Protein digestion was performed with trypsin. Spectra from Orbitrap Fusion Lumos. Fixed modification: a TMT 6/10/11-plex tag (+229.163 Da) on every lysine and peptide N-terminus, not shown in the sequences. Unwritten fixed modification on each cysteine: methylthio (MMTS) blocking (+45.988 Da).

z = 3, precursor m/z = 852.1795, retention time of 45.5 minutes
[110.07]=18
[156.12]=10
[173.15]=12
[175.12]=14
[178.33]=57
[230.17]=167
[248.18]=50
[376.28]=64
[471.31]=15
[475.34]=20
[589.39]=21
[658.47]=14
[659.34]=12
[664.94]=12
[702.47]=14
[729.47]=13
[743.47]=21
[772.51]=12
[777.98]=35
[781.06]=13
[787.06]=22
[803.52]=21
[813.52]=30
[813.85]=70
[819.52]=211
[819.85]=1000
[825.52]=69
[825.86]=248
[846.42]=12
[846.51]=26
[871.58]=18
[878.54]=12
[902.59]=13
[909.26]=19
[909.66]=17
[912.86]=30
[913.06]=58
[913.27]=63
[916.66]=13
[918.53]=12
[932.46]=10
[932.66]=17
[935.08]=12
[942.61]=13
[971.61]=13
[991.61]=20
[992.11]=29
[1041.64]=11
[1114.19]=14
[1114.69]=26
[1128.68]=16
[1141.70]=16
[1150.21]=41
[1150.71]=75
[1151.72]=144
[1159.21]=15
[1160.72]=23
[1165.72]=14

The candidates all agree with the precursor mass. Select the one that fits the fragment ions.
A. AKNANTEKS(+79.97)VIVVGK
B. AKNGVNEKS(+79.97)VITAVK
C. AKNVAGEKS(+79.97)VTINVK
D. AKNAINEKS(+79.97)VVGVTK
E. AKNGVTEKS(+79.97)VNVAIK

Chosen: C (AKNVAGEKS(+79.97)VTINVK). How many b and y ions does each candidate match? 3 for A, 4 for B, 12 for C, 3 for D and 3 for E.

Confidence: 0.99
Ion assignments: {"230.17": "intact tag", "376.28": "y1", "475.34": "y2", "589.39": "y3", "658.47": "b2", "664.94": "y8-H3PO4(2+)", "702.47": "y4", "743.47": "b8(2+)", "772.51": "b3", "777.98": "b9-H3PO4(2+)", "803.52": "y5", "819.52": "precursor-H3PO4(3+)", "846.51": "precursor-NH3(3+)", "871.58": "b4", "902.59": "y6", "942.61": "b5", "971.61": "y7-H3PO4", "991.61": "b13-H3PO4(2+)", "992.11": "b13-H3PO4(2+) 13C", "1128.68": "b7"}